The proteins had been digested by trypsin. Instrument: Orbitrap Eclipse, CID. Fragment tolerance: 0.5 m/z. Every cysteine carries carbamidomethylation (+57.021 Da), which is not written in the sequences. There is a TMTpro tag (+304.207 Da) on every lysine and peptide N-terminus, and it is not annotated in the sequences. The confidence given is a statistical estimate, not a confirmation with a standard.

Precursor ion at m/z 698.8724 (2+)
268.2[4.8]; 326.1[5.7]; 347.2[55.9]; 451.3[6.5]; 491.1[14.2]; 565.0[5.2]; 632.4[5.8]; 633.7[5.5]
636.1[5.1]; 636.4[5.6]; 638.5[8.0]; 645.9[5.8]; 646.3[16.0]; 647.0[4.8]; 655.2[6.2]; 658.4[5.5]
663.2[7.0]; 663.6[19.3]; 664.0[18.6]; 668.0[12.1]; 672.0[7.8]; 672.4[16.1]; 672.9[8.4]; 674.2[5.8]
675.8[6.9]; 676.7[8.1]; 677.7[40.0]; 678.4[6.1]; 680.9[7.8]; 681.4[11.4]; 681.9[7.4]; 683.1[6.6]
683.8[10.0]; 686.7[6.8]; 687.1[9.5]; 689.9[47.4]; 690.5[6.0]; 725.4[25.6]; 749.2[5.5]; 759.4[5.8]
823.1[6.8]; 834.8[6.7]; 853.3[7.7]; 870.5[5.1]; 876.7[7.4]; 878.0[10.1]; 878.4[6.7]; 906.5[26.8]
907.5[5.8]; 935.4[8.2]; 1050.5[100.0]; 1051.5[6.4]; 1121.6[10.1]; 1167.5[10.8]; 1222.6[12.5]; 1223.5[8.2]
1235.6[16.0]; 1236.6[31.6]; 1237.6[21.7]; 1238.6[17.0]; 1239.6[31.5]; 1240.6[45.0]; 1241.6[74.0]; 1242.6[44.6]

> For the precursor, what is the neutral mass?
1395.730 Da = 2 × (m/z − 1.00728).

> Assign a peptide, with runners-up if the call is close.
GEFSPLDATR 99%

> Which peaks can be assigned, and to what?
ion	m/z
b7	1050.5
y3	347.2
parent-H2O(2+)	689.9
y8	906.5
b4	725.4
y6	672.4
b2	491.1
b9	1222.6
b8	1121.6
b6	935.4
b9 isotope	1223.5
b3	638.5
b7 isotope	1051.5
y6-NH3	655.2
y7	759.4

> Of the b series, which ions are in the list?
b2, b3, b4, b6, b7, b8 and b9.

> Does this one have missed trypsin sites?
None present.